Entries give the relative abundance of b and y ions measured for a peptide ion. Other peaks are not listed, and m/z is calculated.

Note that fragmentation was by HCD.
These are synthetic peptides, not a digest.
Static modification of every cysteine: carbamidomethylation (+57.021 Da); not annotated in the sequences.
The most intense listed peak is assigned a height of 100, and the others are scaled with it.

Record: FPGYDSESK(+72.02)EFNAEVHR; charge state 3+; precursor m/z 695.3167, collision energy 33
156.593 4 y2++
175.119 61 y1
245.128 10 b2
302.150 10 b3
306.167 4 y5++
312.178 34 y2
363.188 8 y6++
411.246 45 y3
436.722 9 y7++
465.213 7 b4
501.244 5 y8++
540.289 54 y4
580.240 12 b5
601.302 3 y9++
611.326 76 y5
644.818 7 y10++
709.339 7 y11++
725.369 100 y6
772.831 6 b13++
796.315 12 b7
872.437 77 y7
920.411 16 y15++
968.937 8 y16++
1001.480 61 y8
1083.463 13 b9
1201.596 10 y9
1212.505 24 b10
1288.628 12 y10

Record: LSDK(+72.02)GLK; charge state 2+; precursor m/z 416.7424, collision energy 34
147.113 12 y1
201.123 7 b2
259.171 1 y4++
260.197 8 y2
316.150 6 b3
316.684 1 y5++
317.218 26 y3
360.200 1 y6++
516.266 1 b4
517.334 44 y4
573.288 6 b5
632.361 28 y5
719.393 100 y6

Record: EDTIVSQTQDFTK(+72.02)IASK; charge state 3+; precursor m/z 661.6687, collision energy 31
147.113 66 y1
234.145 20 y2
245.077 27 b2
305.182 36 y3
346.124 21 b3
360.219 2 y6++
418.266 25 y4
459.209 33 b4
491.266 5 y8++
558.277 18 b5
618.382 30 y5
645.309 21 b6
719.430 21 y6
866.498 100 y7
875.431 12 b15++
927.478 34 y16++
981.525 29 y8
1109.584 19 y9
1117.501 2 b10
1210.631 3 y10
1425.722 3 y12

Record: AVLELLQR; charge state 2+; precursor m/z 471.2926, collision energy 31
171.113 67 b2
175.119 84 y1
265.176 1 y4++
284.197 15 b3
303.178 12 y2
329.698 1 y5++
386.240 11 y6++
413.239 3 b4
416.262 22 y3
526.324 2 b5
529.346 59 y4
639.408 1 b6
658.388 50 y5
767.466 1 b7
771.472 100 y6
870.541 2 y7